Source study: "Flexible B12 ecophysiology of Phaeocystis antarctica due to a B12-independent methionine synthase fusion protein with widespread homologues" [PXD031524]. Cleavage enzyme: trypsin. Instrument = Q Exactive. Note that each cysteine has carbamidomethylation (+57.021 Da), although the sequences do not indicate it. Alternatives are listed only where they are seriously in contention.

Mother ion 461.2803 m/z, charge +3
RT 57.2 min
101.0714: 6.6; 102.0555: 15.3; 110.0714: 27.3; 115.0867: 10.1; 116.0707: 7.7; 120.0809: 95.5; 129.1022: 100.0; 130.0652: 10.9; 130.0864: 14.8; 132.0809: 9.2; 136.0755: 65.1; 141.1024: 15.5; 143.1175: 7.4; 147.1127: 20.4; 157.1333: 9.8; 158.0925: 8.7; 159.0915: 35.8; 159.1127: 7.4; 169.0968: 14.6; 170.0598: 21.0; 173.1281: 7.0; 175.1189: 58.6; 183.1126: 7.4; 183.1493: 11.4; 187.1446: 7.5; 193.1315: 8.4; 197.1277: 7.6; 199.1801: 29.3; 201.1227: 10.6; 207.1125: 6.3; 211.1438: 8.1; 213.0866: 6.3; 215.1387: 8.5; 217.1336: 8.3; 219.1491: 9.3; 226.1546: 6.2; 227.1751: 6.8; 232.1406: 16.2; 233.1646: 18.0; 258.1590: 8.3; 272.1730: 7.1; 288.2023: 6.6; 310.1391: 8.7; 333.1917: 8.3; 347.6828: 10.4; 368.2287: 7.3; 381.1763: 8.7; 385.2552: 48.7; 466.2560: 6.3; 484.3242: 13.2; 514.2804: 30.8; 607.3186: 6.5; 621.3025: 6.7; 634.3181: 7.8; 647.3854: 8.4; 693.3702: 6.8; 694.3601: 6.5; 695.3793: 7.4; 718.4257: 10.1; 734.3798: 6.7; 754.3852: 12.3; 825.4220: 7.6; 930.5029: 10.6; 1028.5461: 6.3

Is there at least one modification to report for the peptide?
The answer is no.

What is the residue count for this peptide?
12 residues long.

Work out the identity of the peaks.
175.1189 y1 +R, 288.2023 y2 +I, 385.2552 y3 +P, 193.1315 y3++, 484.3242 y4 +V, 647.3854 y5 +Y, 718.4257 y6 +A, 930.5029 y8 +PD, 514.2804 y9++ +P, 227.1751 b2 +IL, 158.0925 y1-NH3, 199.1801 a2, 310.1391 internal PPD, 381.1763 internal PPDA, 136.0755 imm. Y

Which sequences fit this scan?
ILKPPDAYVPIR
Assignment confidence: 0.99
Other candidates: none in contention

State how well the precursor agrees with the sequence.
Calculation gives m/z 461.2783, hence an error of +4.4 ppm.

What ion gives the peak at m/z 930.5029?
m/z 930.5029: y8, the last 8 residues (PDAYVPIR), charge 1+.

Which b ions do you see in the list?
b2.

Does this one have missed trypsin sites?
None.